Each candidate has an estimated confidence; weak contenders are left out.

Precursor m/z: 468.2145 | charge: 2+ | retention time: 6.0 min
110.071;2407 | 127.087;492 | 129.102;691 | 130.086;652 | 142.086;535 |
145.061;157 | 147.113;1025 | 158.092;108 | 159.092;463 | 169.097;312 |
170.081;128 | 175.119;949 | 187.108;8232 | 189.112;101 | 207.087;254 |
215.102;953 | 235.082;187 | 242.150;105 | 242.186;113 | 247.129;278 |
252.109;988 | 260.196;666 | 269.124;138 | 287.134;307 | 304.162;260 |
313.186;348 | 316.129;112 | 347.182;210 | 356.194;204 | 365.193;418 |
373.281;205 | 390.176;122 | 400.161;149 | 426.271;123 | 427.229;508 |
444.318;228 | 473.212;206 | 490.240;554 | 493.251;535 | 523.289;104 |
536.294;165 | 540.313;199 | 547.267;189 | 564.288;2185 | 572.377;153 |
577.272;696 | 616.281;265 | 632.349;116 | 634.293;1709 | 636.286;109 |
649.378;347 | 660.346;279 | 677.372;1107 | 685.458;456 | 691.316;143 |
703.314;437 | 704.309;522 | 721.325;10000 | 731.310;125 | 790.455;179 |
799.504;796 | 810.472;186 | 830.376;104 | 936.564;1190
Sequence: DVSGSWER
Probability: 99%
Lower-ranked matches: nothing close
Modifications: none; Monoisotopic mass: 934.4145 Da; Intensity explained: 55%; Bonds covered: 6 of 7; Measured neutral mass: 934.414 Da; Stretches of unproven order: D1-V2
Ions assigned:
110.071;2407 <?> | 127.087;492 <?> | 129.102;691 <?> | 130.086;652 <?> | 142.086;535 <?> |
145.061;157 <SG internal> | 147.113;1025 <?> | 158.092;108 <y1-17> | 159.092;463 <W immonium> | 169.097;312 <?> |
170.081;128 <?> | 175.119;949 <y1> | 187.108;8232 <a2> | 189.112;101 <?> | 207.087;254 <?> |
215.102;953 <b2> | 235.082;187 <?> | 242.150;105 <?> | 242.186;113 <?> | 247.129;278 <?> |
252.109;988 <?> | 260.196;666 <?> | 269.124;138 <?> | 287.134;307 <y2-17> | 304.162;260 <y2> |
313.186;348 <?> | 316.129;112 <WE internal> | 347.182;210 <?> | 356.194;204 <?> | 365.193;418 <?> |
373.281;205 <?> | 390.176;122 <?> | 400.161;149 <?> | 426.271;123 <?> | 427.229;508 <?> |
444.318;228 <?> | 473.212;206 <y3-17> | 490.240;554 <y3> | 493.251;535 <?> | 523.289;104 <?> |
536.294;165 <?> | 540.313;199 <?> | 547.267;189 <?> | 564.288;2185 <?> | 572.377;153 <?> |
577.272;696 <y4> | 616.281;265 <y5-18> | 632.349;116 <?> | 634.293;1709 <y5> | 636.286;109 <?> |
649.378;347 <?> | 660.346;279 <?> | 677.372;1107 <?> | 685.458;456 <?> | 691.316;143 <?> |
703.314;437 <y6-18> | 704.309;522 <?> | 721.325;10000 <y6> | 731.310;125 <?> | 790.455;179 <?> |
799.504;796 <?> | 810.472;186 <?> | 830.376;104 <?> | 936.564;1190 <?>

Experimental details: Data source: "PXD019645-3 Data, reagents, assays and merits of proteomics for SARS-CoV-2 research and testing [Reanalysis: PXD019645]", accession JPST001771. The sample: material: cells. Proteins were subjected to digestion with trypsin. Instrument | Orbitrap Fusion Lumos.